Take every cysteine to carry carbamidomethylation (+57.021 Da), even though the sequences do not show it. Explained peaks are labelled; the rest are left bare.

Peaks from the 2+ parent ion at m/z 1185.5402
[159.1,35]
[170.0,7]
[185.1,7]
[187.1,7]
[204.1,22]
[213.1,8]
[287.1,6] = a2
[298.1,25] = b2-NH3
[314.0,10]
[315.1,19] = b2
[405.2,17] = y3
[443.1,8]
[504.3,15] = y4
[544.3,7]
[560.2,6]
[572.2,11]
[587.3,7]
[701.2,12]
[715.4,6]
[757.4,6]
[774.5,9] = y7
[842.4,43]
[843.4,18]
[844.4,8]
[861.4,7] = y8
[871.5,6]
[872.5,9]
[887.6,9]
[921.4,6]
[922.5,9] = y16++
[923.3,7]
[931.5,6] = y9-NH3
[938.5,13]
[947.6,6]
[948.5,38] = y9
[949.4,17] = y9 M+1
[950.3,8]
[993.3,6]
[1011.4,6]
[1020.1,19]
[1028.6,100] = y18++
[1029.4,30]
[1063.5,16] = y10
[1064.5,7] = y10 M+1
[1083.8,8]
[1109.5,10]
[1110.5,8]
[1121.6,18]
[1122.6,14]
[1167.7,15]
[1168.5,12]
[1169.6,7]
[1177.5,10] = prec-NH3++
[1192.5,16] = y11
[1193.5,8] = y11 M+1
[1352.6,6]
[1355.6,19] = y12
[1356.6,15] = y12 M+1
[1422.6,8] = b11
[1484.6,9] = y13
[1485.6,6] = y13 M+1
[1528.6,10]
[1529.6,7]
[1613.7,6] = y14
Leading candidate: WQPDTEEEYEDSSGNVVNK(+8.01)K(+8.01)
Reliability: very strong, 99%
Could also be: -
Modified residues: a heavy SILAC label on K19 and a heavy SILAC label on K20
Molecular formula: C88[13C]12H148N22[15N]4O40
Theoretical neutral mass: 2369.0630 Da
Intensity explained: 46%
Cleavages seen: 12 of 19
From protein: Splicing factor 3A subunit 3 (SF3A3, Q12874)
Protein's organism: Homo sapiens
Observed mass: 2369.066 Da
Order not shown by the fragments: W1-Q2, P3-D4, T5-E6, G14-V16, N18-K20

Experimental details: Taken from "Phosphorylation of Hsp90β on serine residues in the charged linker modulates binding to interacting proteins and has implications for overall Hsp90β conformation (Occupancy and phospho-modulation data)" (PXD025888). Species of origin: Homo sapiens. Acquisition was done on Orbitrap Fusion. Expect fragment mass errors of up to 0.5 m/z.